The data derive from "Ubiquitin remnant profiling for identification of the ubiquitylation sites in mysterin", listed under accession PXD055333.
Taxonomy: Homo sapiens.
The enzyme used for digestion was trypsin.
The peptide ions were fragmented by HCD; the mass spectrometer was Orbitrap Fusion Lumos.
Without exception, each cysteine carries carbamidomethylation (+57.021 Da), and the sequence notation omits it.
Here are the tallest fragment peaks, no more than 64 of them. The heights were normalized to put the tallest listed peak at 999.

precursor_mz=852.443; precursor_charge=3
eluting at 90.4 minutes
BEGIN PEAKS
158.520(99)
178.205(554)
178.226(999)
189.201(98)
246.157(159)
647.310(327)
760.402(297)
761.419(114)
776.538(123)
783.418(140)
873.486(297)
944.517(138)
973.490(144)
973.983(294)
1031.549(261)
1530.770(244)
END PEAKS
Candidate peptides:
* SPASIEVVK[+114.0429]PMEAASAILSQADAR (prob. 90%)
Theoretical neutral mass: 2554.3061 Da; Cleavages seen: 8 of 23; From protein: Guanine nucleotide-binding protein-like 3 (GNL3, Q9BVP2); Position in protein: 324-347; Measured neutral mass: 2554.307 Da
Matched peaks:
246.157	y2
647.310	y6
760.402	y7
783.418	b8
873.486	y8
944.517	y9
1031.549	y10
1530.770	y15